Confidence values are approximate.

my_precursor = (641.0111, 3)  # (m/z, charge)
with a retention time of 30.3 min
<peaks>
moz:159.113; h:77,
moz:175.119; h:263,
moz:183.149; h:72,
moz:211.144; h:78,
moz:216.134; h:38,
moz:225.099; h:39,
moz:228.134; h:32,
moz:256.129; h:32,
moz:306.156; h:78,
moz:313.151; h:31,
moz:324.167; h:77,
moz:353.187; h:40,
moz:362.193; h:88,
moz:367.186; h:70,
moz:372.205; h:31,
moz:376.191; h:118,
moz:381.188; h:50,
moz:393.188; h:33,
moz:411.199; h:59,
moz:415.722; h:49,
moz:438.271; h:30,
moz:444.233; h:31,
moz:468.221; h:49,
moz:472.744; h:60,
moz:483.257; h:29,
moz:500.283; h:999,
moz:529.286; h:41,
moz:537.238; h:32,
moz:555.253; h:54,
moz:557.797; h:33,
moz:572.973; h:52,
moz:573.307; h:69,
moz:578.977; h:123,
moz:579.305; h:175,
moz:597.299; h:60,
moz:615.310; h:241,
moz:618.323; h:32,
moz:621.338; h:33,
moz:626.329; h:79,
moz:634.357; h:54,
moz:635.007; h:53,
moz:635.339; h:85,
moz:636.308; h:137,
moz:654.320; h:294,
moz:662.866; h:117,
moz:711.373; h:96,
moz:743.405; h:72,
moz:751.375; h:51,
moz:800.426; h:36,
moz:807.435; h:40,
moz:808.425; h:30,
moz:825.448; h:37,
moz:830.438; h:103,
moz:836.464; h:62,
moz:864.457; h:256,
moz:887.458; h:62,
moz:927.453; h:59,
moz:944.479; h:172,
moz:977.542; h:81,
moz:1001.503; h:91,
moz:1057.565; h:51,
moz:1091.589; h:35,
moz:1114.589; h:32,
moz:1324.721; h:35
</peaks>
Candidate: [Carbamidomethyl]-SVHSSVPLLNSKDPIDR
P(correct): 0.35
Alternatives: SVH[Carbamidomethyl]SSVPLLNSKDPIDR (0.15); anything else (0.50)
The peaks do not settle the modification site.
Measured neutral mass: 1920.011 Da
Matched peaks under the best match:
<peaks>
moz:159.113; h:77; assignment:none,
moz:175.119; h:263; assignment:y1,
moz:183.149; h:72; assignment:internal PL-CO,
moz:211.144; h:78; assignment:internal PL,
moz:216.134; h:38; assignment:a2,
moz:225.099; h:39; assignment:internal HS,
moz:228.134; h:32; assignment:internal LN,
moz:256.129; h:32; assignment:none,
moz:306.156; h:78; assignment:internal VHS-H2O,
moz:313.151; h:31; assignment:none,
moz:324.167; h:77; assignment:internal VHS,
moz:353.187; h:40; assignment:none,
moz:362.193; h:88; assignment:none,
moz:367.186; h:70; assignment:b7-H2O^2+,
moz:372.205; h:31; assignment:y6^2+,
moz:376.191; h:118; assignment:b7^2+,
moz:381.188; h:50; assignment:b3,
moz:393.188; h:33; assignment:none,
moz:411.199; h:59; assignment:internal VHSS,
moz:415.722; h:49; assignment:y7^2+,
moz:438.271; h:30; assignment:internal PLLN,
moz:444.233; h:31; assignment:none,
moz:468.221; h:49; assignment:b4,
moz:472.744; h:60; assignment:y8^2+,
moz:483.257; h:29; assignment:y4-NH3,
moz:500.283; h:999; assignment:y4,
moz:529.286; h:41; assignment:y9^2+,
moz:537.238; h:32; assignment:b5-H2O,
moz:555.253; h:54; assignment:b5,
moz:557.797; h:33; assignment:none,
moz:572.973; h:52; assignment:none,
moz:573.307; h:69; assignment:none,
moz:578.977; h:123; assignment:none,
moz:579.305; h:175; assignment:none,
moz:597.299; h:60; assignment:y5-H2O,
moz:615.310; h:241; assignment:y5,
moz:618.323; h:32; assignment:none,
moz:621.338; h:33; assignment:none,
moz:626.329; h:79; assignment:a6,
moz:634.357; h:54; assignment:y11^2+,
moz:635.007; h:53; assignment:precursor-H2O^3+,
moz:635.339; h:85; assignment:precursor-NH3^3+,
moz:636.308; h:137; assignment:b6-H2O,
moz:654.320; h:294; assignment:b6,
moz:662.866; h:117; assignment:none,
moz:711.373; h:96; assignment:b13^2+,
moz:743.405; h:72; assignment:y6,
moz:751.375; h:51; assignment:b7,
moz:800.426; h:36; assignment:none,
moz:807.435; h:40; assignment:b15-H2O^2+,
moz:808.425; h:30; assignment:none,
moz:825.448; h:37; assignment:none,
moz:830.438; h:103; assignment:y7,
moz:836.464; h:62; assignment:a8,
moz:864.457; h:256; assignment:b8,
moz:887.458; h:62; assignment:none,
moz:927.453; h:59; assignment:y8-NH3,
moz:944.479; h:172; assignment:y8,
moz:977.542; h:81; assignment:b9,
moz:1001.503; h:91; assignment:none,
moz:1057.565; h:51; assignment:y9,
moz:1091.589; h:35; assignment:b10,
moz:1114.589; h:32; assignment:none,
moz:1324.721; h:35; assignment:none
</peaks>

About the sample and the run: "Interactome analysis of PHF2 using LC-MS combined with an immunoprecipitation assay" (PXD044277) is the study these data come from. This sample is of Homo sapiens origin. Experimental condition: strain: HepG2; material: cells; genotype: overexpression of Flag/SBP-tagged PHF2; extract: streptavidin affinity pull-down; treatment: bait: Flag/SBP-PHF2. Digestion was done with trypsin. Tandem mass spectra were obtained on Q Exactive by means of HCD fragmentation.